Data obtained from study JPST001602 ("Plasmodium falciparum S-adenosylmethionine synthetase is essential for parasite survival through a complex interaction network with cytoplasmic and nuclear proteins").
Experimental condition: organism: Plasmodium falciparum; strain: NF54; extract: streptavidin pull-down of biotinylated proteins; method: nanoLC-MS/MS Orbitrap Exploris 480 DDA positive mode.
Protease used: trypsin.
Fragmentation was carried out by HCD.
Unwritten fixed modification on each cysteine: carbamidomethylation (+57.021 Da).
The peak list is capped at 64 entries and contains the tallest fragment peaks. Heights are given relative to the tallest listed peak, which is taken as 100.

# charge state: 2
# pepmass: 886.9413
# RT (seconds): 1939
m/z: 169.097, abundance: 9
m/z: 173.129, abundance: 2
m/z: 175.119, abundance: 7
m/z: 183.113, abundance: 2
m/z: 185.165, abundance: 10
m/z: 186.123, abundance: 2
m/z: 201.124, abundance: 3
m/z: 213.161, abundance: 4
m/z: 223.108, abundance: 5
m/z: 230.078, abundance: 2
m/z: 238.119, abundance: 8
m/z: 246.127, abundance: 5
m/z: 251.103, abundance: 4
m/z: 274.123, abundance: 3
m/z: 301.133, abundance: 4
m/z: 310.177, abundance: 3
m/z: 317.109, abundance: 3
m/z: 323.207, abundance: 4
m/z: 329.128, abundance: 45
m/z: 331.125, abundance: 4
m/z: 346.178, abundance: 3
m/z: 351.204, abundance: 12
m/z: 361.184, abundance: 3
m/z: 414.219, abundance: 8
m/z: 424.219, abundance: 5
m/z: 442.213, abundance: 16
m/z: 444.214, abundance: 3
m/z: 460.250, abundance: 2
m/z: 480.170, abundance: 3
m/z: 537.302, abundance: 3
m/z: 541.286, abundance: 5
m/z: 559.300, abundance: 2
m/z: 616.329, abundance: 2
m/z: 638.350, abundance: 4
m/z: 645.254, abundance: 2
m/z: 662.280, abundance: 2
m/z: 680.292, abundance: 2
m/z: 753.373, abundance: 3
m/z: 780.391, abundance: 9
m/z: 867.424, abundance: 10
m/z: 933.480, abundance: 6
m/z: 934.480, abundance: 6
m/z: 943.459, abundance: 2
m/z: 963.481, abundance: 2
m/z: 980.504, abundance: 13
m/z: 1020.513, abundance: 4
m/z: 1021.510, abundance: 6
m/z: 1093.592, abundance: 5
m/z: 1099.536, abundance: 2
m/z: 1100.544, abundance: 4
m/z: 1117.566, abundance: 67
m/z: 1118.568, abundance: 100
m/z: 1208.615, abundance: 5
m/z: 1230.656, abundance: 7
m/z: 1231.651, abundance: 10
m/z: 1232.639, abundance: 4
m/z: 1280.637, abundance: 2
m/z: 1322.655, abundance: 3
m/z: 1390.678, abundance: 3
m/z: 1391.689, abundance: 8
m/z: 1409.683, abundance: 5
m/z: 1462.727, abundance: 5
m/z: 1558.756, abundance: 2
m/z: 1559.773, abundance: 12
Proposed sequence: LSYSNDIINDTLNYK
ID confidence: 0.99
Lower-ranked matches: none close
Chemical formula: C78H121N19O28
Mass error: +2.9 ppm
Intensity explained: 17%
Bond coverage: 12 of 14
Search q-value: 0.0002
Residues the ladder does not order: L1-S2, Y14-K15
Peak assignments: a2 173.129, b2-H2O 183.113, b2 201.124, y2 310.177, b3-H2O 346.178, y3 424.219, y4 537.302, y5 638.350, b6-H2O 662.280, b6 680.292, y6 753.373, y7 867.424, y8-NH3 963.481, y8 980.504, b9 1020.513, y9 1093.592, y10 1208.615, y11 1322.655, y12-H2O 1391.689, y12 1409.683
Looks chimeric with: VIPACLPSPNYVVADR (2+), giving y1 175.119, b2 213.161, y3 361.184, y4 460.250, y8 933.480, y10 1117.566, y12 1390.678